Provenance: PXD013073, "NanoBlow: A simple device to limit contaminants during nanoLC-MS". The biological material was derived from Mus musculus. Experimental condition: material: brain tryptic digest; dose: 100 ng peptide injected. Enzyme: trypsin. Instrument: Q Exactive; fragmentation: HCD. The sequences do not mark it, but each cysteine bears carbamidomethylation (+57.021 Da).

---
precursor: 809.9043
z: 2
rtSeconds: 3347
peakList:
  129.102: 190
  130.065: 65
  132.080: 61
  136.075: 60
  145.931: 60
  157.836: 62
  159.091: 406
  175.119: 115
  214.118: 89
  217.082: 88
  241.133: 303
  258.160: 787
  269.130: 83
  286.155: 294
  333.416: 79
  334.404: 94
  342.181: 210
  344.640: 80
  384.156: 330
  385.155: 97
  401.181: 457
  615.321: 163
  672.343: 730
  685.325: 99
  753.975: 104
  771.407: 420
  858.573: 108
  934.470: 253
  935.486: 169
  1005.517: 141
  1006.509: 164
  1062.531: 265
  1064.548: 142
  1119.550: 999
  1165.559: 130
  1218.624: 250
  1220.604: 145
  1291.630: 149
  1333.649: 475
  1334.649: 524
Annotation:
175.119: y(1) +R
615.321: y(5)
672.343: y(6) +G
771.407: y(7) +V
934.470: y(8) +Y
1005.517: y(9) +A
1062.531: y(10) +G
1119.550: y(11) +G
1218.624: y(12) +V
1333.649: y(13) +D
286.155: b(2) +WV
401.181: b(3) +D
685.325: b(7)
258.160: a(2)
214.118: internal-VGG
136.075: imm(Y)
159.091: imm(W)
1334.649: y(13) isotope
Leading candidate: WVDVGGAYVGPTQNR, probability 0.99
Modified residues: none | Theoretical neutral mass: 1617.7900 Da | Share of listed intensity explained: 69% | Species: Mus musculus